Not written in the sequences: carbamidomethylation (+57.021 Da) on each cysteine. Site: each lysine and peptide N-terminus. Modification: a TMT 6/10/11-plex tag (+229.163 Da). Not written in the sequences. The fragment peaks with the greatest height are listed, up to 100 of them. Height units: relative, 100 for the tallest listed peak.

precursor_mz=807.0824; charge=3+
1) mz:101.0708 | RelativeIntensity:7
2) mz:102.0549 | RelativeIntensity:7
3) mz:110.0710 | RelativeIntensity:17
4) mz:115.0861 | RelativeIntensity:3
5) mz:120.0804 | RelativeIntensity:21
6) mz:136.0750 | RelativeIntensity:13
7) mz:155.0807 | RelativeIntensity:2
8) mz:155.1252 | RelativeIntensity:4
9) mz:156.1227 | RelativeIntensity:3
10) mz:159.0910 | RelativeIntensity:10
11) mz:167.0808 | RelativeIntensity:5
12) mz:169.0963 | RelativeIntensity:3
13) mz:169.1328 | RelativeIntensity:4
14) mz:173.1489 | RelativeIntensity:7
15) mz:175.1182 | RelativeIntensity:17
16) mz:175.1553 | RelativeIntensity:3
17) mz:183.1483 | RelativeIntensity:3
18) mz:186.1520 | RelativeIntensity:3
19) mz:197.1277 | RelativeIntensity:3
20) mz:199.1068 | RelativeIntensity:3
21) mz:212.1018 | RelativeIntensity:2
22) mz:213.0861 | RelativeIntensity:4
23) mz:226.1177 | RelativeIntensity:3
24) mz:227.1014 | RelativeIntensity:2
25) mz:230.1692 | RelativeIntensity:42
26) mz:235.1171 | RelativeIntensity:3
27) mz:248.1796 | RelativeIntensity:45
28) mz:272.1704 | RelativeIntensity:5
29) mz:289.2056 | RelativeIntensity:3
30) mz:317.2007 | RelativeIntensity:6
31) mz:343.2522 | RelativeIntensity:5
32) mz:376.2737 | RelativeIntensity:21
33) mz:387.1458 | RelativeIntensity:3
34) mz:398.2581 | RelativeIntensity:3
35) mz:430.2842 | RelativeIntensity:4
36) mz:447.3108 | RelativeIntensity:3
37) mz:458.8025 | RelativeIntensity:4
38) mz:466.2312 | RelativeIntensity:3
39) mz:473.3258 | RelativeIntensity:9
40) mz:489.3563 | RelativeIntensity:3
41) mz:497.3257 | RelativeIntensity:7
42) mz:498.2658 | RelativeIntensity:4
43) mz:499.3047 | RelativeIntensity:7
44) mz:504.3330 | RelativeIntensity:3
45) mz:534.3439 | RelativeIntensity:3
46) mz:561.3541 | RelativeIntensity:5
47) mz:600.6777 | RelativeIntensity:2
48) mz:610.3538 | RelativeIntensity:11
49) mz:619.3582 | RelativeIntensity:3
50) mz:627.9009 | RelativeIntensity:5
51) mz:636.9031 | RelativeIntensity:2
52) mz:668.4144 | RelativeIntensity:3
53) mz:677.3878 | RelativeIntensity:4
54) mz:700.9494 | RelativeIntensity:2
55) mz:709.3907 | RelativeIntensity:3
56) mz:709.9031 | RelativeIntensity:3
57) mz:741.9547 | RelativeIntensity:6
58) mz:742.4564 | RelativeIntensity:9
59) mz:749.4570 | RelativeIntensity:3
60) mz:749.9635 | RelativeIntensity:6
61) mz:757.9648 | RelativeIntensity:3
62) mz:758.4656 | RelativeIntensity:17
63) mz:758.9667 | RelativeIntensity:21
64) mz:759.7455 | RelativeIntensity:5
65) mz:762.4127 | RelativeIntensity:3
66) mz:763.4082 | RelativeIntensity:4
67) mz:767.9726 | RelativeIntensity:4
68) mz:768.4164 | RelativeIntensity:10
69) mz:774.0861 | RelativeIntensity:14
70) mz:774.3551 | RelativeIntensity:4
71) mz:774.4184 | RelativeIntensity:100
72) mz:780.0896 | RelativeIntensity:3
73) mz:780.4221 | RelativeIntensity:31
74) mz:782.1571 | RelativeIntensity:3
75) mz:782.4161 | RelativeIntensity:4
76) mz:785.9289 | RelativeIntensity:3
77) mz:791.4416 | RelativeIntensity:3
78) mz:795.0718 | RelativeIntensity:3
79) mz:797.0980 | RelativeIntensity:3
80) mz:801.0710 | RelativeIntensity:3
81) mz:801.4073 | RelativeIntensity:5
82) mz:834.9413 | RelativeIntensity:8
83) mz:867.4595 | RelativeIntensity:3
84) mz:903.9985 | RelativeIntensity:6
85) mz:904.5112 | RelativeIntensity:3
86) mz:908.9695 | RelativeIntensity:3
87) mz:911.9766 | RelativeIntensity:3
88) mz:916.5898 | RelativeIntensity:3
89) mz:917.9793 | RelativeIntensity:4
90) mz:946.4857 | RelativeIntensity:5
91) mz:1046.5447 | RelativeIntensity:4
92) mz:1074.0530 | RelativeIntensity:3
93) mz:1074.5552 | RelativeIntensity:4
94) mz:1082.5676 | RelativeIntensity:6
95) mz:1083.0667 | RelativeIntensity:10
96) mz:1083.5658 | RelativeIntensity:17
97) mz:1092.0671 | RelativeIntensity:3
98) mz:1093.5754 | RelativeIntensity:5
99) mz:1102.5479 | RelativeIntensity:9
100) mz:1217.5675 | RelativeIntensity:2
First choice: SLS[+79.9663]FTKDSTYYTLQAR
Assignment confidence: strong, 95%
Chemical formula: C100[13C]8H170N23[15N]2O35P
Calculated monoisotopic mass: 2418.2238 Da
Precursor mass error: +0.7 ppm
Intensity explained: 36%
Bond coverage: 6 of 15
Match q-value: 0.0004
Taxon: Danio rerio
Explained peaks: 175.1182 (y1); 1102.5479 (y9); 1217.5675 (y10); 911.9766 (y13 2+); 317.2007 (b1); 430.2842 (b2); 946.4857 (y14-H3PO4 2+); 499.3047 (b3-H3PO4); 610.3538 (b7-H3PO4 2+); 785.9289 (b10-H3PO4 2+); 867.4595 (b11-H3PO4 2+); 917.9793 (b12-H3PO4 2+); 289.2056 (a1); 774.4184 (precursor-H3PO4 3+); 801.0710 (precursor-H2O 3+); 801.4073 (precursor-NH3 3+); 101.0708 (Imm-Q); 120.0804 (Imm-F); 136.0750 (Imm-Y); 230.1692 (tag ion)

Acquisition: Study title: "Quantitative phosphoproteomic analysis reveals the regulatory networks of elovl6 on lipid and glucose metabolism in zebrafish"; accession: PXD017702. Sample: Danio rerio. The sample: material: liver; extract: IMAC phosphopeptide enrichment; tmt mix: wild type and elovl6 knockout livers. The sample was digested using trypsin. MS2 spectra: HCD, acquired on Q Exactive Plus.